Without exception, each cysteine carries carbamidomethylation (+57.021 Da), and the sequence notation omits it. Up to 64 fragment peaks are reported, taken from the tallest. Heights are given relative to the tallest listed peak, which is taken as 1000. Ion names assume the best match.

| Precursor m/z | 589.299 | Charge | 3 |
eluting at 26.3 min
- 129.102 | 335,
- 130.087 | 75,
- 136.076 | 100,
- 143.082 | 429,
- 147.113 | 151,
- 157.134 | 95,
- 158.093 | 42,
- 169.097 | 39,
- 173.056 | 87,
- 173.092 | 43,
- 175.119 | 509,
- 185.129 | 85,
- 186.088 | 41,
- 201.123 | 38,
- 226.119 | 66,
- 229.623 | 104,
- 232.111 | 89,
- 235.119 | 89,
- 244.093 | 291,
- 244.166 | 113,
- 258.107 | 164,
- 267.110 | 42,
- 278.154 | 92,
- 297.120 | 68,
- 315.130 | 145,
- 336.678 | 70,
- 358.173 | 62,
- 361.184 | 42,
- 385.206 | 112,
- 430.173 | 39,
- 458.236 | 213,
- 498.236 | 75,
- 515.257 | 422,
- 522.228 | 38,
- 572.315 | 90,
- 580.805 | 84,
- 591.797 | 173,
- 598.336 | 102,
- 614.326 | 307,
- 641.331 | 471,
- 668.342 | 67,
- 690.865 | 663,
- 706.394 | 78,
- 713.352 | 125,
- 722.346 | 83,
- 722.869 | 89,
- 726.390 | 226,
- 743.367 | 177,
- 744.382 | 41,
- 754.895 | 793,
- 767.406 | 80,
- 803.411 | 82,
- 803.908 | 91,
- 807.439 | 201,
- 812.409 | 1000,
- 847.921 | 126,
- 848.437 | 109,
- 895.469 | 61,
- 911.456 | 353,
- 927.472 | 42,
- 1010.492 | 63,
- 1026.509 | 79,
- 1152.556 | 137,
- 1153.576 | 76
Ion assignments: 175.119 (y1) | 361.184 (y3) | 458.236 (y4) | 229.623 (y4++) | 515.257 (y5) | 614.326 (y6) | 743.367 (y7) | 911.456 (y9) | 591.797 (y11++) | 641.331 (y12++) | 690.865 (y13++) | 726.390 (y14++) | 754.895 (y15++) | 812.409 (y16++) | 847.921 (y17++) | 143.082 (b2) | 258.107 (b3) | 315.130 (b4) | 1152.556 (b12) | 158.093 (y1-NH3) | 297.120 (b4-H2O) | 722.869 (b16-H2O++) | 169.097 (internal PA) | 173.056 (internal DG) | 244.093 (internal ADG)
Top candidate: AADGAVVRDPAEVGPGER
Conf.: near certain, 99%
Modifications: none; Formula: C73H120N24O27; Cleavages seen: 14 of 17; Protein match: Exodeoxyribonuclease 7 large subunit (xseA, Q0RCQ2); Organism: Frankia alni; Measured neutral mass: 1764.875 Da; Order not shown by the fragments: R8-D9, P10-A11, G16-E17

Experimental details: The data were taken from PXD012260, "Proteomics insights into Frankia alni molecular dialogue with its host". The biological source of the sample is Frankia alni ACN14a. Sample conditions: strain: ACN14a. Proteins were proteolysed with trypsin. Mass spectrometer: Q Exactive.